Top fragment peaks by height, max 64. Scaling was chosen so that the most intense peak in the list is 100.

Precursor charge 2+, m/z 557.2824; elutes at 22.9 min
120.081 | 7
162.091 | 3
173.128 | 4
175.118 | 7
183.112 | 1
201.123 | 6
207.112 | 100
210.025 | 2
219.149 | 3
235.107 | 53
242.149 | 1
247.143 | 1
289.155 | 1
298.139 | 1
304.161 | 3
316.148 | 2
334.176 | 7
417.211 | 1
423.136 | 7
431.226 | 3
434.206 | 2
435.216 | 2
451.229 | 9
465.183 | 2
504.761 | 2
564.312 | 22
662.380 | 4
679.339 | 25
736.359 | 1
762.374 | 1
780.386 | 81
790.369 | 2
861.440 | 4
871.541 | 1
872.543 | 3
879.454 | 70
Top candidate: SFVTDIFER 0.99
Chemical formula: C51H76N12O16
Mass error: +0.0 ppm
Matched intensity: 93%
Backbone bonds with an ion: 7 of 8
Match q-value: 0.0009
Protein: Histone H2B type 1-A (H2BC1, Q96A08)
Protein positions: 66-74
Protein's organism: Homo sapiens
Cleavage: one end was not made by the enzyme
Stretches of unproven order: S1-F2
Peaks accounted for:
120.081 immonium F
173.128 internal-VT-CO
175.118 y1
183.112 internal-VT-H2O
201.123 internal-VT
207.112 a2
219.149 internal-FV-CO
235.107 b2
247.143 internal-FV
298.139 internal-VTD-H2O
304.161 y2
316.148 internal-VTD
334.176 b3
417.211 b4-H2O
431.226 y7-H2O++
434.206 y3-NH3
451.229 y3
504.761 y8-H2O++
564.312 y4
679.339 y5
762.374 y6-H2O
780.386 y6
861.440 y7-H2O
879.454 y7

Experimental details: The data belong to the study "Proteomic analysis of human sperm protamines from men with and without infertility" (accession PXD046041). Taxonomy: Homo sapiens. The study assesses protamine isoforms and post-translational modifications in human sperm to find how they differ in infertile men with reduced sperm motility or low sperm count. Sperm from fertile normozoospermic men, infertile asthenozoospermic men and infertile oligoasthenoteratozoospermic men were analysed by top-down and bottom-up LC-MS. These bottom-up runs digest gel-isolated protamine bands with trypsin, chymotrypsin or elastase. Experimental condition: material: sperm; extract: acid-extracted protamines, gel bands of protamine 1 and 2. The peptides result from digestion with trypsin. Acquisition was done on Orbitrap Fusion Lumos.